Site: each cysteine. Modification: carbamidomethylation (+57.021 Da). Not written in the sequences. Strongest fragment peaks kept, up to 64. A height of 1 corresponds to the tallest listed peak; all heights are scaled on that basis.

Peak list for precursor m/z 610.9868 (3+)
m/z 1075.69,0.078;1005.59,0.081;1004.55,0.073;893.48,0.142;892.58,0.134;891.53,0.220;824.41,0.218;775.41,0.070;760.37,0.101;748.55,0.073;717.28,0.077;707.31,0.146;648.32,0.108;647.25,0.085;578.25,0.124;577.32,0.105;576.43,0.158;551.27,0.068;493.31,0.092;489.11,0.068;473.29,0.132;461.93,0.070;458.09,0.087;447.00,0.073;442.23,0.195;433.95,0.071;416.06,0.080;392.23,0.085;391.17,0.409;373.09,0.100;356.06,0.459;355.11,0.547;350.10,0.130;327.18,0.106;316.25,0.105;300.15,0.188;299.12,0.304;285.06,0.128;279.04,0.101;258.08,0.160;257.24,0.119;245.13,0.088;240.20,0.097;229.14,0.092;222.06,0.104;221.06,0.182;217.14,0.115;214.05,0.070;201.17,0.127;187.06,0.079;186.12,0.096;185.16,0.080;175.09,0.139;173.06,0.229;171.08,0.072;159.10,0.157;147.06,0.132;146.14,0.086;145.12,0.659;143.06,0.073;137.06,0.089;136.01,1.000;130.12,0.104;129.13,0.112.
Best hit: TAYYDAAALMLAGKPFK
Estimated probability: 99%
Chemical formula: C86H131N19O23S
Backbone bonds with an ion: 9 of 16
Source protein: Acyl-CoA dehydrogenase FadE19 (MSMEI_4598, I7GDZ5)
Precursor neutral mass: 1829.939 Da
Order not shown by the fragments: T1-A2, Y4-A7, M10-L11, G13-K14, P15-F16
Annotation: 136.01 -> imm Y; 145.12 -> a2; 147.06 -> y1; 173.06 -> b2; 391.17 -> y3; 392.23 -> y3 M+1; 461.93 -> b9-H2O 2+; 576.43 -> y5; 647.25 -> y6; 748.55 -> y14 2+; 760.37 -> y7 or b15-H2O 2+; 891.53 -> y8; 892.58 -> y8 M+1; 1004.55 -> y9; 1075.69 -> y10

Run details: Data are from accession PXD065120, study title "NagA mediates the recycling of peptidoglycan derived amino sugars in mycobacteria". The sample comes from Mycolicibacterium smegmatis. Conditions of this sample: material: whole cells; medium: Middlebrook 7H9; time: mid-exponential phase (OD600 0.8); genotype: nagA deletion mutant. Cleavage enzyme: trypsin. The mass spectrometer used for acquisition was Orbitrap Fusion. Fragment m/z values are accurate only to about 0.5.